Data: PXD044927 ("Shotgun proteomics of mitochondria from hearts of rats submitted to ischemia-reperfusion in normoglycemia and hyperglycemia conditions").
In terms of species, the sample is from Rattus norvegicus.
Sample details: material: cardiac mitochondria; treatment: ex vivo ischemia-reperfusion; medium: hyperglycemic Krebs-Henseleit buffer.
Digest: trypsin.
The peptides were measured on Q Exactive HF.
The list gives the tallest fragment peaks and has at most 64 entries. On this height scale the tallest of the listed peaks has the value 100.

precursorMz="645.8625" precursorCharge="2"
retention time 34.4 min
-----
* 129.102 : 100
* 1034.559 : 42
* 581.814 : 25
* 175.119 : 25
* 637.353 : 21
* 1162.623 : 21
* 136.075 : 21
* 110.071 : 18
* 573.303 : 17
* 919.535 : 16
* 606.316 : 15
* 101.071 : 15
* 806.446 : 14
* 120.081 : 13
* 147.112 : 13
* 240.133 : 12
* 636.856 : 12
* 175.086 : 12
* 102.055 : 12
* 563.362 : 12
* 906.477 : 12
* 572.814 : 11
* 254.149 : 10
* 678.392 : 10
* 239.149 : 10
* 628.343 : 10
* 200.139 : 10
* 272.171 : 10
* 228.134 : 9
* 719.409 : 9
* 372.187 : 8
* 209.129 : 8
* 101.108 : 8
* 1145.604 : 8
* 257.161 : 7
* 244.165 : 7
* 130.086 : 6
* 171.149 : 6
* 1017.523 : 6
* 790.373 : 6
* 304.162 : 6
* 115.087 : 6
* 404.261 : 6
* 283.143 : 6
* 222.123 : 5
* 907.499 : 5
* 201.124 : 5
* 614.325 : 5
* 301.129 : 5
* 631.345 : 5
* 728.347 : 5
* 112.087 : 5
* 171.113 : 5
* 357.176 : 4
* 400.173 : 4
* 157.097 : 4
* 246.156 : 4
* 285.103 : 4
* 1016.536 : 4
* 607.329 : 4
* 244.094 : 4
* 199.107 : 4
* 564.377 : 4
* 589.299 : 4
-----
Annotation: 147.112 = y1, 563.362 = y4, 678.392 = y5, 806.446 = y6, 919.535 = y7, 1034.559 = y8, 1162.623 = y9, 581.814 = y9^2, 257.161 = b2, 372.187 = b3, 728.347 = b6, 572.814 = b9^2, 129.102 = y1-H2O, 130.086 = y1-NH3, 1017.523 = y8-NH3, 1145.604 = y9-NH3, 573.303 = y9-NH3^2, 239.149 = b2-H2O, 240.133 = b2-NH3, 101.108 = a1, 636.856 = parent-H2O^2, 637.353 = parent-NH3^2, 244.094 = int QD, 357.176 = int QDL, 101.071 = imm(Q), 112.087 = imm(R-NH3), 120.081 = imm(F)
Leading candidate: KQDLQDLFRK (99%)
Mods: none | Molecular formula: C57H95N17O17 | Calculated mass: 1289.7092 Da | Bonds covered: 7 of 9 | Species: Rattus norvegicus | Precursor neutral mass: 1289.710 Da | Stretches of unproven order: L7-R9